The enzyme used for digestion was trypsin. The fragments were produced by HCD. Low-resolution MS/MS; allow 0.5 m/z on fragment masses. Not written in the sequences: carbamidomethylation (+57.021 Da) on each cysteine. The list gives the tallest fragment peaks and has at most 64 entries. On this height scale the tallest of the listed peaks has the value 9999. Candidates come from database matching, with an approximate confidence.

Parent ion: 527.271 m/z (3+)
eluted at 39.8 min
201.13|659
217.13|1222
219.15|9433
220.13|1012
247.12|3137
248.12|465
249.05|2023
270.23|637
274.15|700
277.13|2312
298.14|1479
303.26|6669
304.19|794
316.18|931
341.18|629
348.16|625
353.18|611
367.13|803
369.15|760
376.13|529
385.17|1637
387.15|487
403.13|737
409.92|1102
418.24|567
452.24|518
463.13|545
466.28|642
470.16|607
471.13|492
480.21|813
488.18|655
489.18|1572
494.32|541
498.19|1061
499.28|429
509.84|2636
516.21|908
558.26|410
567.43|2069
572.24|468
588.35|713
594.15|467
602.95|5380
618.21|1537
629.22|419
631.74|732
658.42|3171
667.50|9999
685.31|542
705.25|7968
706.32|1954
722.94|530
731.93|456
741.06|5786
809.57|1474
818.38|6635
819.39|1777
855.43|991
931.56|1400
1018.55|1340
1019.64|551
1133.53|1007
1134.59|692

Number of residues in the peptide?
It contains 14 residues.

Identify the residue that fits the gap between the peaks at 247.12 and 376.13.
The separation is 129.01, consistent with glutamate (E) at residue mass 129.04.

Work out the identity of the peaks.
y12++ (667.50), a2 (219.15), y6 (705.25), y2 (303.26), y7 (818.38), y13++ (741.06), y11++ (602.95), y12-H2O++ (658.42), b2 (247.12), y9++ (509.84), y10++ (567.43), y6 isotope (706.32), y7 isotope (819.39), y4 (489.18), y5 (618.21), y8 (931.56), y9 (1018.55), y7++ (409.92), y10 (1133.53), y10 isotope (1134.59), y8++ (466.28), a3 (348.16), y6++ (353.18), y3 (418.24), y9 isotope (1019.64), b3 (376.13)

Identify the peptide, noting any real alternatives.
* VFEADSLLSEADKR (confident)

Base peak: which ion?
That's y12++ at m/z 667.50, in other words the last 12 residues (EADSLLSEADKR), charge 2+.